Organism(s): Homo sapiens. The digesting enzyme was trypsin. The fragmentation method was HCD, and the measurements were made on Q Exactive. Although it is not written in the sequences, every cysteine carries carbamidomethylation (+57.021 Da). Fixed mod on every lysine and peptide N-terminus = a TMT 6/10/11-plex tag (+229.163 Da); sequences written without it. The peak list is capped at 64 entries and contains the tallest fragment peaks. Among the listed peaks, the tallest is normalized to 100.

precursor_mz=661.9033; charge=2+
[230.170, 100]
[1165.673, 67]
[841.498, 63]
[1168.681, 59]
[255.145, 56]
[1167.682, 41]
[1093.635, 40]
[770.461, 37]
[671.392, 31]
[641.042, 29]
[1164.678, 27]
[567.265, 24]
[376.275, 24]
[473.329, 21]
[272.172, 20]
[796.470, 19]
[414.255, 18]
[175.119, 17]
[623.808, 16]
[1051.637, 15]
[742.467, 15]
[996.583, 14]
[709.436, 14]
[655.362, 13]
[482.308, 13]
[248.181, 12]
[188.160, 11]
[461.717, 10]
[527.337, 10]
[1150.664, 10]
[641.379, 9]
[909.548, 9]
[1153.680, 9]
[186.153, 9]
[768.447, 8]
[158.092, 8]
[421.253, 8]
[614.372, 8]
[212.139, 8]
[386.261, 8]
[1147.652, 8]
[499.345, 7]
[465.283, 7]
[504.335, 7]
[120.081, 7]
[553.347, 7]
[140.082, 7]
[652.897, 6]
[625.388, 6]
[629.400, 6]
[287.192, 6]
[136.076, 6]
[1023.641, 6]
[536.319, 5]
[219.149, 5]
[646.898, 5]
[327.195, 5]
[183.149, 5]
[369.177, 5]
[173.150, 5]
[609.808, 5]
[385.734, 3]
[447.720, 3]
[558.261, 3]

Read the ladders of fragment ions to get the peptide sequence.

The precursor's neutral mass is 1321.792 Da, given m/z 661.9033 and charge 2+.

The y ions, taken from the C-terminus, build up from water plus a proton (19.018):
y1 175.119: +156.101 = R
y2 272.172: +97.053 = P
y4 482.308: +210.136 = possibly L/I + P
y5 553.347: +71.039 = A
y(n) 709.436: +156.089 = possibly R, or G + V
y(n) 796.470: +87.034 = S
y(n) 909.548: +113.078 = L/I
y(n) 996.583: +87.035 = S
Between the last y ion and the whole peptide (MH+): 326.22 = P with the terminal +229.16

b series, read from the N-terminus, beginning at a proton (1.007):
b2 414.255: +413.248 = possibly P + S, after taking off the terminal +229.16
b3 527.337: +113.082 = L/I
b4 614.372: +87.035 = S
b5 671.392: +57.020 = G
b6 770.461: +99.069 = V
b7 841.498: +71.037 = A
b9 1051.637: +210.139 = possibly L/I + P
Delta (MH+ - H2O - last b): 253.15 = possibly P + R

The steps fix PSLSGVA<gap 210.139>PR, where a mass stands for residues that they leave open. Mass does not tell L from I, so L stands for either.

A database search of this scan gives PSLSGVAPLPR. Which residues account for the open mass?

210.139 Da is PL, whose residues add up to 210.137.
Peptide mass: 1321.792 Da (calculated).

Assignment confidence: very strong
Identified fragments: 158.09 is y1-17; 175.12 is y1; 230.17 is cleaved tag; 255.15 is y2-17; 272.17 is y2; 386.26 is a2; 414.26 is b2; 465.28 is y4-17; 482.31 is y4; 499.35 is a3; 527.34 is b3; 536.32 is y5-17; 553.35 is y5; 614.37 is b4; 652.90 is precursor-18^2; 671.39 is b5; 709.44 is y7; 742.47 is a6; 770.46 is b6; 796.47 is y8; 841.50 is b7; 909.55 is y9; 996.58 is y10; 1023.64 is a9; 1051.64 is b9